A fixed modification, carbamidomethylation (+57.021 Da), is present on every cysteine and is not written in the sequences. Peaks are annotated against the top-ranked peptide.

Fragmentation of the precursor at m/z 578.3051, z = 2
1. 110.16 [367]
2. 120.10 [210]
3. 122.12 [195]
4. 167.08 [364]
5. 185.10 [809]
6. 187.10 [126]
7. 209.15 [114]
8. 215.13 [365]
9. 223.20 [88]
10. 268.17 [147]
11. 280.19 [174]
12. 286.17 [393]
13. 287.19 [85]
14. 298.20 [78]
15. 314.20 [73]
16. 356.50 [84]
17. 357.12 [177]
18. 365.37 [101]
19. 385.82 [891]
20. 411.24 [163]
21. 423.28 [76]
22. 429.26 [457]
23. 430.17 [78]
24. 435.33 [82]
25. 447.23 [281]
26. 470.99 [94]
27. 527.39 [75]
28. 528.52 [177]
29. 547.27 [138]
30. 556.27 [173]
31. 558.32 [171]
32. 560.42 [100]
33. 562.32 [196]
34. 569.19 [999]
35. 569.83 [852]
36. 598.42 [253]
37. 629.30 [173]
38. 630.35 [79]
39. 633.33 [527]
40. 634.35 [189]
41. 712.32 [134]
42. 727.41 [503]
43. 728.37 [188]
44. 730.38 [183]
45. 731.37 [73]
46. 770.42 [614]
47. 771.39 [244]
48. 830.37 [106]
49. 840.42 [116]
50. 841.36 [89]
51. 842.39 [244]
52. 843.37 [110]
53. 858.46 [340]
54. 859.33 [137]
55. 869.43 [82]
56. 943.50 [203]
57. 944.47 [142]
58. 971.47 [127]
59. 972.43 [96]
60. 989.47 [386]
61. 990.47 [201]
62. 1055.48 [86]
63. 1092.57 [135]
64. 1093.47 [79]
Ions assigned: {"y1+ +R[+10.0083]": 185.10, "y2+ +L": 298.20, "y4+ +TQ": 527.39, "y5+ +A": 598.42, "y6+ +E": 727.41, "y7+ +D": 842.39, "y8+ +F": 989.47, "b2+ +R[+10.0083]F": 314.20, "b3+ +D": 429.26, "b4+ +E": 558.32, "b5+ +A": 629.30, "b6+ +T": 730.38, "b7+ +Q": 858.46, "b8+ +L": 971.47, "y1-H2O+": 167.08, "y2-H2O+": 280.19, "b3-H2O+": 411.24, "b6-H2O+": 712.32, "b7-H2O+": 840.42, "a2+": 286.17, "a7+": 830.37, "a8+": 943.50, "precursor-H2O++": 569.19, "immonium F": 120.10, "b3+ isotope": 430.17, "b5+ isotope": 630.35, "y6+ isotope": 728.37, "b6+ isotope": 731.37, "y7+ isotope": 843.37, "b7+ isotope": 859.33, "y8+ isotope": 990.47}
Sequence: R[+10.0083]FDEATQLR[+10.0083] [99%]
Mods: a heavy SILAC label on R1 and a heavy SILAC label on R9
Molecular formula: C36[13C]12H78N8[15N]8O16
Mass error: +0.8 ppm
Backbone bonds with an ion: 8 of 8
Protein: ATP-dependent 6-phosphofructokinase, liver type (PFKL, P17858)
Protein positions: 366-374
Observed mass: 1154.596 Da

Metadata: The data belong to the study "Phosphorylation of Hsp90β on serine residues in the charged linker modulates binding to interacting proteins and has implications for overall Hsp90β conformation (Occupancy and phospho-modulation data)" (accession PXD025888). Organism of origin: Homo sapiens. Instrument = Orbitrap Fusion. Fragment m/z values are accurate only to about 0.5.